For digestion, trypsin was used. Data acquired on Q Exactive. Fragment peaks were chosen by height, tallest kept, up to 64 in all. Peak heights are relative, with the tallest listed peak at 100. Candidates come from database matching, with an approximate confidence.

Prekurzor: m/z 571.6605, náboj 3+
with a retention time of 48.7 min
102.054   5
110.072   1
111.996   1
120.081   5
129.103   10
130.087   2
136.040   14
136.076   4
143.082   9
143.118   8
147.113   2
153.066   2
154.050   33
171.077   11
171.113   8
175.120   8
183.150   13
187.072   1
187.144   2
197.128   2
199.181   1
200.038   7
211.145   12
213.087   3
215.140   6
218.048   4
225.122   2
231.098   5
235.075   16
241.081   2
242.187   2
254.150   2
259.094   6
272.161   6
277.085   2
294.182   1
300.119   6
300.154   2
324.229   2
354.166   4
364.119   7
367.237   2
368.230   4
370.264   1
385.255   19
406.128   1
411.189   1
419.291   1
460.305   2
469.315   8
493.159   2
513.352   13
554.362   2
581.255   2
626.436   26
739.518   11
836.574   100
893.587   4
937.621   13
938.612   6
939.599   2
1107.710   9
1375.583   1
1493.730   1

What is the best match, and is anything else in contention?
1) SM[Oxidation]EELGITPIIKPIR (99%)

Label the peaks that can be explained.
836.57 [y7], 626.44 [y5], 385.26 [y3], 235.08 [b2], 513.35 [y4], 183.15 [internal-PI-28], 937.62 [y8], 211.15 [internal-PI], 739.52 [y6], 171.08 [b2-64], 1107.71 [y10], 175.12 [y1], 469.32 [y8^2], 171.11 [internal-LG], 143.12 [internal-LG-28], 364.12 [b3], 259.09 [internal-EE], 300.12 [b3-64], 272.16 [internal-GIT], 215.14 [internal-IT], 231.10 [internal-EE-28], 102.05 [immonium E], 368.23 [y3-17], 254.15 [internal-GIT-18], 300.15 [internal-ELG], 554.36 [y10^2], 242.19 [internal-IK], 493.16 [b4], 197.13 [internal-IT-18], 241.08 [internal-EE-18], 277.09 [internal-M[Oxidation]E], 187.14 [internal-IT-28], 460.31 [y8-18^2], 324.23 [internal-PII], 370.26 [y6^2], 406.13 [internal-M[Oxidation]EE]

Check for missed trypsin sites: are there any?
None.